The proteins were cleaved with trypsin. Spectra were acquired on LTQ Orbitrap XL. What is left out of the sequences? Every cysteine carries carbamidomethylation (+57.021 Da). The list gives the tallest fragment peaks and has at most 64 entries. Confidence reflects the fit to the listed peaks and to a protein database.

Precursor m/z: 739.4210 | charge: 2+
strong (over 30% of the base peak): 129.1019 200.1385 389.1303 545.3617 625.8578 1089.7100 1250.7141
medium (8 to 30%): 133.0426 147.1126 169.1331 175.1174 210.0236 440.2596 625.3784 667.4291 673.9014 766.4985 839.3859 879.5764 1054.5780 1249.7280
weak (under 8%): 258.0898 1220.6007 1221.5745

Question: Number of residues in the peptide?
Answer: Residue count: 13.

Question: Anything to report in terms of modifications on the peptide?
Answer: No, nothing to report.

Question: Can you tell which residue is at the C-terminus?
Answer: Arginine [R].

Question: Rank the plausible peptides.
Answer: MPCPLLVVKPAPR
Match confidence: 99%

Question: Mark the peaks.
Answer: 133.0426 immonium C(cam) | 175.1174 y1 | 258.0898 internal PC | 389.1303 b3 | 440.2596 y4 | 545.3617 y10 2+ | 625.3784 y11 2+ | 667.4291 y6 | 673.9014 y12 2+ | 766.4985 y7 | 879.5764 y8 | 1089.7100 y10 | 1249.7280 y11

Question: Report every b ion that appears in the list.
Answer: b3.

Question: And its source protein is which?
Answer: Universal stress protein family (PP_2648, Q88JK1), residues 155 to 167.

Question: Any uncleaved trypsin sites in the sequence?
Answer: Missed sites: 0.

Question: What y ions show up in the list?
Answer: y1, y4, y6, y7, y8, y10, y11 and y12.